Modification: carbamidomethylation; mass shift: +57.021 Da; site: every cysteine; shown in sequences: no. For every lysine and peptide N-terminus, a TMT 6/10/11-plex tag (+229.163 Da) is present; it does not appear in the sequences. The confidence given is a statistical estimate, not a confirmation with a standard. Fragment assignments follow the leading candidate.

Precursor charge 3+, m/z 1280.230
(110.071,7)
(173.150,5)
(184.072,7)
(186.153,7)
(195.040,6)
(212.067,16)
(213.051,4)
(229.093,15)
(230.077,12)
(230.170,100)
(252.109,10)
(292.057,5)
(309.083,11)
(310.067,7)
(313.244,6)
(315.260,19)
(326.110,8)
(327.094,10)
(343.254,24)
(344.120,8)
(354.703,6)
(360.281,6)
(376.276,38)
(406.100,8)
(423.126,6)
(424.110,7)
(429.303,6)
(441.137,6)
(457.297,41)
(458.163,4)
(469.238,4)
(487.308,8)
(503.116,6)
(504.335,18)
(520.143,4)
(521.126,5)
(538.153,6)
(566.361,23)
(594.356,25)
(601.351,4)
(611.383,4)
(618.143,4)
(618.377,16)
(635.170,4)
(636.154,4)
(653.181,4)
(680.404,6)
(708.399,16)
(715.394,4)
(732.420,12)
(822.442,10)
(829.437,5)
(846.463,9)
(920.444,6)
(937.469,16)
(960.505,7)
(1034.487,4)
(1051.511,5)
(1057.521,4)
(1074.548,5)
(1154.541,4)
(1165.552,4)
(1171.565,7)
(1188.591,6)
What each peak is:
376.276: y1 +K
504.335: y2 +Q
618.377: y3 +N
732.420: y4 +N
846.463: y5 +N
960.505: y6 +N
1074.548: y7 +N
1188.591: y8 +N
343.254: b1 +I
457.297: b2 +N
594.356: b3 +H
708.399: b4 +N
354.703: b4²⁺
822.442: b5 +N
937.469: b6 +D
469.238: b6²⁺
1051.511: b7 +N
1165.552: b8 +N
487.308: y2-NH3
601.351: y3-NH3
715.394: y4-NH3
829.437: y5-NH3
1057.521: y7-NH3
1171.565: y8-NH3
920.444: b6-NH3
1034.487: b7-NH3
315.260: a1
429.303: a2
566.361: a3
680.404: a4
229.093: internal-NN
230.077: internal-ND
252.109: internal-NH
344.120: internal-NND
458.163: internal-NNDN
110.071: H immonium
230.170: tag ion
First choice: INHNNDNNDNNDNNDNNDNNINNNNNNQK [99%]
Theoretical neutral mass: 3837.6673 Da
Organism: Plasmodium falciparum
Residues the ladder does not order: D9-I21

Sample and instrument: Sample organism: Plasmodium falciparum 3D7. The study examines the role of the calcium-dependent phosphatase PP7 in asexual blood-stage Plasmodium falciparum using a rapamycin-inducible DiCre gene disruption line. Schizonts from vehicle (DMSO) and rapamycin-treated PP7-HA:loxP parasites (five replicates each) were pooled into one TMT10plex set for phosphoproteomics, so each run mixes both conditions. Enzyme: trypsin. Run on Orbitrap Eclipse, fragmented with HCD.